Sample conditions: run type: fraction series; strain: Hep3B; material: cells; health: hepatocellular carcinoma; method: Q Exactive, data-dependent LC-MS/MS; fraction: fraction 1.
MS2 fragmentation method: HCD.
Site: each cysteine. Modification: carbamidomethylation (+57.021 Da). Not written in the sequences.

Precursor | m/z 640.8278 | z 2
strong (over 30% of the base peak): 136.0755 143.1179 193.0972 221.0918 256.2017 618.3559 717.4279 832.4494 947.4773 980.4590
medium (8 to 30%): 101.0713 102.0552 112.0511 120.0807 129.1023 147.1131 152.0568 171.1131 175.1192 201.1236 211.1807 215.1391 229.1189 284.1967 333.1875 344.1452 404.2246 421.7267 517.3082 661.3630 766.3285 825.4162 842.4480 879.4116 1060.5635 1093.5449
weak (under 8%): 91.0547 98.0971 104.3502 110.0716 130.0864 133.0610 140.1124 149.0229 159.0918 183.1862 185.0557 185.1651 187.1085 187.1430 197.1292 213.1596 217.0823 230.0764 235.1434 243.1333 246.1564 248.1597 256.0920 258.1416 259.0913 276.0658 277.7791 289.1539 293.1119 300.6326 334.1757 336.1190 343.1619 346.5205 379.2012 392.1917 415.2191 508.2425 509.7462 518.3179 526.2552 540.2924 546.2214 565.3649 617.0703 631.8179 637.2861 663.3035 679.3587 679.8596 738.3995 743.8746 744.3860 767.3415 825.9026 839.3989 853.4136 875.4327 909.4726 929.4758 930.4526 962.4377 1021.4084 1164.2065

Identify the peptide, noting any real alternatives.
GYLDDVTLASAR (99%)

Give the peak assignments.
136.0755 imm(Y); 175.1192 y1; 187.1430 internal-TL-CO; 193.0972 a2; 197.1292 internal-TL-H2O; 201.1236 internal-VT; 215.1391 internal-TL; 221.0918 b2; 229.1189 internal-LD; 246.1564 y2; 333.1875 y3; 334.1757 b3; 344.1452 internal-LDD; 404.2246 y4; 517.3082 y5; 546.2214 b5-H2O; 618.3559 y6; 631.8179 precursor-H2O++; 663.3035 b6; 717.4279 y7; 832.4494 y8; 929.4758 y9-H2O; 930.4526 b9-H2O; 947.4773 y9; 1060.5635 y10

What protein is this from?
Laminin subunit gamma-1 (LAMC1, P11047), residues 666 to 677.